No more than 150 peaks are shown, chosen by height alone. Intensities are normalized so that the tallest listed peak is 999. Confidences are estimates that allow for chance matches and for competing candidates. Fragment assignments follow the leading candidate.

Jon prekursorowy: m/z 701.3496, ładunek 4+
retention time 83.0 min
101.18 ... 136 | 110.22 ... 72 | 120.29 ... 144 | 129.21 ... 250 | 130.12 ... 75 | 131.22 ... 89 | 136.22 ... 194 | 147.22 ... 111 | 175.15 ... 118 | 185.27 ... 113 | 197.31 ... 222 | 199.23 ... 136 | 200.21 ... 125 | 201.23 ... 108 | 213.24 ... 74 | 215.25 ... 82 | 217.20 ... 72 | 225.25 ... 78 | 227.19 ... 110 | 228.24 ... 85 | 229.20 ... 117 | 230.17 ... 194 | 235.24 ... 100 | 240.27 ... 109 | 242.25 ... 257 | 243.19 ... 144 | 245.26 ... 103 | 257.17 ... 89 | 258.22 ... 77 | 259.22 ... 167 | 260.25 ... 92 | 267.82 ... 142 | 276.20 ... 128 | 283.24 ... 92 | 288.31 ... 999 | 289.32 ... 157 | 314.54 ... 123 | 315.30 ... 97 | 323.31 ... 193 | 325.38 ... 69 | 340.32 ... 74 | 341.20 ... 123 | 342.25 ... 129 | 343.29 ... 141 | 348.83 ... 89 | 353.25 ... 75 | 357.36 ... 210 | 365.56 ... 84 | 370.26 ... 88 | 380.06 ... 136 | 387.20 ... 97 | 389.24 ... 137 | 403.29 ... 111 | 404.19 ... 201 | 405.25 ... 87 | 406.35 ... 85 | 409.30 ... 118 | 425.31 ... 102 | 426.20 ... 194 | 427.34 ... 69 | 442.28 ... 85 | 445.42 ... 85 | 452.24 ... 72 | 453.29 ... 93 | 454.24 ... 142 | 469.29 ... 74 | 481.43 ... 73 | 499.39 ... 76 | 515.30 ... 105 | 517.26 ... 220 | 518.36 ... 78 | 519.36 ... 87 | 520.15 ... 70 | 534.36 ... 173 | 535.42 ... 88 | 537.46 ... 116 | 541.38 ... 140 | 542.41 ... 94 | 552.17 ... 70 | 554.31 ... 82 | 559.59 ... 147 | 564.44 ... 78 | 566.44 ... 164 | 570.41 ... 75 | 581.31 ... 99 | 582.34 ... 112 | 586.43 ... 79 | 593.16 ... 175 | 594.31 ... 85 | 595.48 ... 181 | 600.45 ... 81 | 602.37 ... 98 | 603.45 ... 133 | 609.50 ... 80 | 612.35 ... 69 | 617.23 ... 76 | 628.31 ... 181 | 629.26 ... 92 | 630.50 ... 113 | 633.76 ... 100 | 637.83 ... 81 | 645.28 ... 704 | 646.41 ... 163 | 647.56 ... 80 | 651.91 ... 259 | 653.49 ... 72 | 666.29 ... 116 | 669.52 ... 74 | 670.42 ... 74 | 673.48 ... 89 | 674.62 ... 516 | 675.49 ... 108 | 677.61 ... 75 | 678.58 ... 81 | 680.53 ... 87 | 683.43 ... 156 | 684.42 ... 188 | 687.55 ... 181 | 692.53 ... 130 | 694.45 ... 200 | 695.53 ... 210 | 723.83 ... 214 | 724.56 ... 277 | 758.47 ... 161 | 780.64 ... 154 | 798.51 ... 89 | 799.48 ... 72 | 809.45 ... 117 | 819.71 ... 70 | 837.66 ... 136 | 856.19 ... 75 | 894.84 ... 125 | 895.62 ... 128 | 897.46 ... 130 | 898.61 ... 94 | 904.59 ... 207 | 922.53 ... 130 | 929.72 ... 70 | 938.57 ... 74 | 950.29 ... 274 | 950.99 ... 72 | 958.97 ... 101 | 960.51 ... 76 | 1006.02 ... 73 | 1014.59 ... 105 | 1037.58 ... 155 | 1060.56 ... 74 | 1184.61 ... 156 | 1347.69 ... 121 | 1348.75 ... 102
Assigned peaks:
136.22,Imm-Y
175.15,y1
225.25,b2-17
242.25,b2
288.31,y2
389.24,b3
403.29,y3
517.26,b4
518.36,b4 iso1
566.44,y4
628.31,b5-17
629.26,b5-17 iso1
645.28,b5
646.41,b5 iso1
674.62,y10^2
694.45,y5
723.83,y11^2
758.47,b6
780.64,y12^2
809.45,y6
922.53,y7
958.97,y15^2
1014.59,b8
1037.58,y8
1184.61,y9
1347.69,y10
1348.75,y10 iso1
Candidates, best first:
- LQM[Oxidation]QQLQQNN[Deamidated]IVYFDLDKYDIR - 0.45
- LQM[Oxidation]QQLQQN[Deamidated]NIVYFDLDKYDIR - 0.40
- another sequence or form - 0.15
Observed mass: 2801.369 Da

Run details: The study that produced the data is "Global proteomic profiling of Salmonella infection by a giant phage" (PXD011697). Experimental condition: organism: Salmonella enterica serovar Typhimurium; material: cells; medium: M9CA medium with glucose. Protease: trypsin. Tandem mass spectra were obtained on Orbitrap Fusion Lumos. Low-resolution MS/MS; allow 0.5 m/z on fragment masses.